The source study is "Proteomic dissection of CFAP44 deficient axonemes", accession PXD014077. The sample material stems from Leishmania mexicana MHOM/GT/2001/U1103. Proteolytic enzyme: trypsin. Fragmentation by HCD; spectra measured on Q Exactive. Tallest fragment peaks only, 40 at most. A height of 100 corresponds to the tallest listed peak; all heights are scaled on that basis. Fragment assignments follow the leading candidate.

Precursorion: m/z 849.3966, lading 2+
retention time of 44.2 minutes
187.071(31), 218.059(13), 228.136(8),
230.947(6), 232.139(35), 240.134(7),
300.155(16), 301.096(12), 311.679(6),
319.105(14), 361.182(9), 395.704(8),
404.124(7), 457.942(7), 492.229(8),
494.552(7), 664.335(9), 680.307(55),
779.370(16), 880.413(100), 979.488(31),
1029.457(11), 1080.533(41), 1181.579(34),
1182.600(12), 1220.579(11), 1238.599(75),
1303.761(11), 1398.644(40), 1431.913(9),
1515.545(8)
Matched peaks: y2 = 232.14 | y3 = 361.18 | y4 = 492.23 | y6 = 680.31 | y7 = 779.37 | y8 = 880.41 | y9 = 979.49 | y10 = 1080.53 | y11 = 1181.58 | y12 = 1238.60 | y13 = 1398.64 | b2 = 187.07 | b3 = 300.16 | y12-H2O = 1220.58 | int(C(cam)G) = 218.06 | int(C(cam)GT-H2O) = 301.10 | int(C(cam)GT) = 319.11
Call: DALC(cam)GTTVTVSTMEGR (secure)
Calculated monoisotopic mass: 1696.7760 Da | Share of listed intensity explained: 82% | Backbone bonds with an ion: 12 of 15 | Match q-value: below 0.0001 | From protein: Heat shock protein-like protein (LMXM_31_1940, E9B2X2) | Taxon: Leishmania mexicana | Precursor neutral mass: 1696.779 Da